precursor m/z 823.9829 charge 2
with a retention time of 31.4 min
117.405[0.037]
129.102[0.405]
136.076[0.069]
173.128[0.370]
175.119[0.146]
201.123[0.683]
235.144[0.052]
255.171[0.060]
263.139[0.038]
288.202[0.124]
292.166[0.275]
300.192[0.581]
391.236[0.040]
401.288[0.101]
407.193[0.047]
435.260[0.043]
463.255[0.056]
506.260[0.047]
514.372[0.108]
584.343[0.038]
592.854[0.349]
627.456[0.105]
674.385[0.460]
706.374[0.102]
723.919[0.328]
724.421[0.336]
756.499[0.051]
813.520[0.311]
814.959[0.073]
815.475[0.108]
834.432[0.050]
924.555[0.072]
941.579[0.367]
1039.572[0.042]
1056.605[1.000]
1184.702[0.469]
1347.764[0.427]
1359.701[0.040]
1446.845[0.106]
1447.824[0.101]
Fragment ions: 175.119 [y1 +R], 288.202 [y2 +L], 401.288 [y3 +L], 514.372 [y4 +L], 627.456 [y5 +I], 756.499 [y6 +E], 813.520 [y7 +G], 941.579 [y8 +Q], 1056.605 [y9 +D], 1184.702 [y10 +K], 592.854 [y10++], 1347.764 [y11 +Y], 674.385 [y11++], 723.919 [y12++ +V], 201.123 [b2 +SI], 300.192 [b3 +V], 463.255 [b4 +Y], 706.374 [b6 +KD], 834.432 [b7 +Q], 924.555 [y8-NH3], 1039.572 [y9-NH3], 584.343 [y10-NH3++], 173.128 [a2], 435.260 [a4], 235.144 [int VY-CO], 263.139 [int VY], 292.166 [int YK], 391.236 [int VYK], 407.193 [int YKD], 506.260 [int VYKD], 136.076 [imm. Y], 724.421 [y12++ 13C]
Best hit: SIVYKDQGEILLLR (confidence 99%)
Share of listed intensity explained: 89% | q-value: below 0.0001 | Organism: Cellulophaga lytica | Neutral mass: 1645.951 Da | Residues whose order the peaks leave open: S1-I2

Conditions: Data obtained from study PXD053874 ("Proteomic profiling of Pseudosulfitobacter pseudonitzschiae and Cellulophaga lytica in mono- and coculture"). Organisms in this study: Cellulophaga lytica and Pseudosulfitobacter pseudonitzschiae. Sample conditions: material: cells from agar colonies; medium: RMAR agar (1.2% agar). Proteolytic enzyme: trypsin. The measurements used Orbitrap Exploris 480 as the mass spectrometer and HCD for fragmentation.